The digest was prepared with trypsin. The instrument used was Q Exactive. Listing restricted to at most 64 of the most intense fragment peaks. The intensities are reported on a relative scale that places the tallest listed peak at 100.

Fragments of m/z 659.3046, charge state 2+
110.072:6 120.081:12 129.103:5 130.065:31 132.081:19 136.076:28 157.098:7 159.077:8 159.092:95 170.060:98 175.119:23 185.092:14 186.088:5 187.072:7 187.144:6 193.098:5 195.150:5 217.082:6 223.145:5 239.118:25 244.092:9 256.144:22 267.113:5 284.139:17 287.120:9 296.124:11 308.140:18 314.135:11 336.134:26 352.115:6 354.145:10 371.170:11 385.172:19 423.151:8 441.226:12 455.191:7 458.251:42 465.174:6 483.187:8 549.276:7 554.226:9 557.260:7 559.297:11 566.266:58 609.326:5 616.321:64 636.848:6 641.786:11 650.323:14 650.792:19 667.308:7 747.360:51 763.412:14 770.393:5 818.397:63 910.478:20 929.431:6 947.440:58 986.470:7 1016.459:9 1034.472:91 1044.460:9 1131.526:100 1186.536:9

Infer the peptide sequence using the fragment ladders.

Taking the precursor at m/z 659.3046 with its charge of 2+, we get a neutral mass of 1316.595 Da.

y series (read from the C-terminus; start 19.018, water plus a proton):
y1 175.119: +156.101 = R
y3 458.251: +283.132 = possibly P + W (order not shown)
y4 559.297: +101.046 = T
y5 616.321: +57.024 = G
y6 747.360: +131.039 = M
y7 818.397: +71.037 = A
y8 947.440: +129.043 = E
y9 1034.472: +87.032 = S
y10 1131.526: +97.054 = P
Difference between MH+ and the last y ion: 186.08 = W

b ladder from the N-terminus, baseline proton = 1.007:
b2 284.139: +283.132 = possibly P + W (order not shown)
b3 371.170: +87.031 = S

From these steps alone: WPSEAMGT{283.132}R.

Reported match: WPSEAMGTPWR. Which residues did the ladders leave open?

283.132: PW, 283.132 by calculation
Total: 1316.597 Da calculated, 1316.595 Da from the precursor.

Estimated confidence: 99%
Peak identities: {"y1": 175.119, "y3": 458.251, "y4": 559.297, "y5": 616.321, "y6": 747.360, "y7": 818.397, "y8": 947.440, "y9": 1034.472, "y10": 1131.526, "y10++": 566.266, "b2": 284.139, "b3": 371.170, "y3-NH3": 441.226, "y8-H2O": 929.431, "y9-H2O": 1016.459, "y10-H2O++": 557.260, "a2": 256.144, "prec-NH3++": 650.792, "internal PS-CO": 157.098, "internal GT": 159.077, "internal PS": 185.092, "internal SE": 217.082, "internal PSE-H2O": 296.124, "internal PSE": 314.135, "internal PSEA": 385.172, "imm W": 159.092}